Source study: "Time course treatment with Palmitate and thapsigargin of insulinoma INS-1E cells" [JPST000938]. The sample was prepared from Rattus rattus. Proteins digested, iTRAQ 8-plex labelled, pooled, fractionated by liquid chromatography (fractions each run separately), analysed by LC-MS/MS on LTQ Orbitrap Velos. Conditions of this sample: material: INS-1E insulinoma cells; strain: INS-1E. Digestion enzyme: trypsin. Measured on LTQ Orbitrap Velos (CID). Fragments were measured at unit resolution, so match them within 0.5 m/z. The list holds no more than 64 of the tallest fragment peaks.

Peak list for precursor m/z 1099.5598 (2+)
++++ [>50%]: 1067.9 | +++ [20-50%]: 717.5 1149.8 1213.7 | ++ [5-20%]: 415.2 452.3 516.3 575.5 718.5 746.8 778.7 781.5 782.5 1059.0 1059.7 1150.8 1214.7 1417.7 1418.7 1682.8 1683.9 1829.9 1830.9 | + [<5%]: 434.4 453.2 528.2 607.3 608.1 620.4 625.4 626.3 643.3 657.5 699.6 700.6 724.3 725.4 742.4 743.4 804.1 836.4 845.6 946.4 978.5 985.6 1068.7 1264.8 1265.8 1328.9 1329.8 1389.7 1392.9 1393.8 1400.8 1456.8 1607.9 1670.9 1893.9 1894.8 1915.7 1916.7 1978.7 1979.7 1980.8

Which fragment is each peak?
516.3 = y4, 781.5 = y7 +PPA, 1213.7 = y8 +K[+304.2054], 607.3 = y8 2+, 1328.9 = y9 +D, 1456.8 = y10 +Q, 778.7 = y11 2+ +V, 415.2 = b4, 528.2 = b5 +L, 643.3 = b6 +D, 742.4 = b7 +V, 1417.7 = b10 +QDK[+304.2054], 1682.8 = b13 +PPA, 625.4 = b6-H2O, 724.3 = b7-H2O, 725.4 = b7-NH3, 743.4 = b7 13C, 782.5 = y7 13C, 1214.7 = y8 13C, 1329.8 = y9 13C, 1418.7 = b10 13C, 1683.9 = b13 13C

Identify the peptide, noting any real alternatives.
[+42.0106]-SNNGLDVQDK[+304.2054]PPAPPM[+15.9949]R - 0.99